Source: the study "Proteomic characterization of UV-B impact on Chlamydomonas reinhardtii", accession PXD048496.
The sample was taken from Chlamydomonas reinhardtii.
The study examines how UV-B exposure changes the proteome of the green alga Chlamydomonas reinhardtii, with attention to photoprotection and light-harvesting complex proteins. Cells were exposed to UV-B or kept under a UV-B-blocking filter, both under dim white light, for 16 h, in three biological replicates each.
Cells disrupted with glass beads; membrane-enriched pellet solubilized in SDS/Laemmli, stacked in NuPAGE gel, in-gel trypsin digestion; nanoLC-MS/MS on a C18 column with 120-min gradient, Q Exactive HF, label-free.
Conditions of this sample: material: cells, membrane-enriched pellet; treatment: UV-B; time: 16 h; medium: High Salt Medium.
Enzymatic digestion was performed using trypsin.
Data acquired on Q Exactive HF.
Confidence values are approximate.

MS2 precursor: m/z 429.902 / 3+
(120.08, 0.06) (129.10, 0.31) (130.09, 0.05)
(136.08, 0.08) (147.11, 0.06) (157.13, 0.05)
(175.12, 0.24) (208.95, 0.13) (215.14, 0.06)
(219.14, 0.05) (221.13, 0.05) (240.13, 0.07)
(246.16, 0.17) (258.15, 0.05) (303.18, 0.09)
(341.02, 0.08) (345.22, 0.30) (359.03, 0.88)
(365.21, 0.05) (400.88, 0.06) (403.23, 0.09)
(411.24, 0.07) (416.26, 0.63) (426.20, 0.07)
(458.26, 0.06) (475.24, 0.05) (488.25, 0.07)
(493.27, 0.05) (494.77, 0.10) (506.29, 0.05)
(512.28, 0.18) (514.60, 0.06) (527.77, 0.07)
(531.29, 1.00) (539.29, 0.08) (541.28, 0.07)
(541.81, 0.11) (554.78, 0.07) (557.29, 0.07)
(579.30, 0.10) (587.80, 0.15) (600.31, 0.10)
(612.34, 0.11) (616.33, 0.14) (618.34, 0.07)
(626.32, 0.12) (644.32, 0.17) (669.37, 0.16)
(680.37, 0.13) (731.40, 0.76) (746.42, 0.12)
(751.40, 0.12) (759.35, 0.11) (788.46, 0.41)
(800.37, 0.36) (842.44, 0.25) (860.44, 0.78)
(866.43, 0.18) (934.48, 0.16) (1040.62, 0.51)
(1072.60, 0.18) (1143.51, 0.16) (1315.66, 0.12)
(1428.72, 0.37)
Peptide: LGEKESLDAVAR (0.99)
Modified residues: none
Protein's organism: Chlamydomonas reinhardtii
Order not shown by the fragments: G2-E3
Peak identities:
(120.08, 0.06) [?] (129.10, 0.31) [?] (130.09, 0.05) [?]
(136.08, 0.08) [?] (147.11, 0.06) [?] (157.13, 0.05) [?]
(175.12, 0.24) [y1] (208.95, 0.13) [?] (215.14, 0.06) [?]
(219.14, 0.05) [?] (221.13, 0.05) [?] (240.13, 0.07) [int(EK-H2O)]
(246.16, 0.17) [y2] (258.15, 0.05) [int(EK)] (303.18, 0.09) [?]
(341.02, 0.08) [?] (345.22, 0.30) [y3] (359.03, 0.88) [?]
(365.21, 0.05) [?] (400.88, 0.06) [?] (403.23, 0.09) [?]
(411.24, 0.07) [?] (416.26, 0.63) [y4] (426.20, 0.07) [?]
(458.26, 0.06) [?] (475.24, 0.05) [?] (488.25, 0.07) [?]
(493.27, 0.05) [?] (494.77, 0.10) [y9++] (506.29, 0.05) [?]
(512.28, 0.18) [?] (514.60, 0.06) [?] (527.77, 0.07) [?]
(531.29, 1.00) [y5] (539.29, 0.08) [b5-H2O] (541.28, 0.07) [?]
(541.81, 0.11) [?] (554.78, 0.07) [?] (557.29, 0.07) [b5]
(579.30, 0.10) [y11-NH3++] (587.80, 0.15) [y11++] (600.31, 0.10) [?]
(612.34, 0.11) [?] (616.33, 0.14) [a6] (618.34, 0.07) [?]
(626.32, 0.12) [b6-H2O] (644.32, 0.17) [b6] (669.37, 0.16) [?]
(680.37, 0.13) [?] (731.40, 0.76) [y7] (746.42, 0.12) [?]
(751.40, 0.12) [?] (759.35, 0.11) [?] (788.46, 0.41) [?]
(800.37, 0.36) [?] (842.44, 0.25) [y8-H2O] (860.44, 0.78) [y8]
(866.43, 0.18) [?] (934.48, 0.16) [?] (1040.62, 0.51) [?]
(1072.60, 0.18) [?] (1143.51, 0.16) [?] (1315.66, 0.12) [?]
(1428.72, 0.37) [?]